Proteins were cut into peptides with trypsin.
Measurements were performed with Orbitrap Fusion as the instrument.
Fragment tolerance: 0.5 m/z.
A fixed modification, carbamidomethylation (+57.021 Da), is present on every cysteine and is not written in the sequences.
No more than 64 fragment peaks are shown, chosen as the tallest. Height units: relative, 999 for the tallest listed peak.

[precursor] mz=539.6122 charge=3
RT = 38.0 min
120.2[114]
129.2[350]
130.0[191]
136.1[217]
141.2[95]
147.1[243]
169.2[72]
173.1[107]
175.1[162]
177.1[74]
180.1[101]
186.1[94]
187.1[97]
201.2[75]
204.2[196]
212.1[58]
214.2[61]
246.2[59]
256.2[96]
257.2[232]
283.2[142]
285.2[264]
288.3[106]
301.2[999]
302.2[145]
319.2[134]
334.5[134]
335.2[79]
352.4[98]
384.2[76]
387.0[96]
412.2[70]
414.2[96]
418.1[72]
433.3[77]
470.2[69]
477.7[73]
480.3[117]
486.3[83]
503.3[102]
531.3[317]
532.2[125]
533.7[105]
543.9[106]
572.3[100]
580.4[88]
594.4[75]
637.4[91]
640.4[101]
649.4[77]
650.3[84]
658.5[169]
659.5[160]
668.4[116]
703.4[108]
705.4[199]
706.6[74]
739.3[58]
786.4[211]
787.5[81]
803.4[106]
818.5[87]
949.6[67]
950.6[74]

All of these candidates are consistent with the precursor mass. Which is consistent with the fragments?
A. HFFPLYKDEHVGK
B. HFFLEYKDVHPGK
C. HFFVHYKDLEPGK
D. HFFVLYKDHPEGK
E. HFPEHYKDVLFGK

Answer: C, HFFVHYKDLEPGK.

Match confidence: 99%
Fragment assignments:
mz,ion
120.2,imm F
129.2,y1-H2O
136.1,imm Y
147.1,y1
187.1,y2-NH3
204.2,y2
283.2,y3-H2O
285.2,b2
301.2,y3
412.2,y4-H2O
414.2,b3-H2O
480.3,b7^2
503.3,a4
531.3,b4
532.2,b4 iso1
533.7,parent-H2O^3
543.9,y9^2
594.4,b9^2
640.4,a5 or y6-H2O
668.4,b5
786.4,y7
787.5,y7 iso1
949.6,y8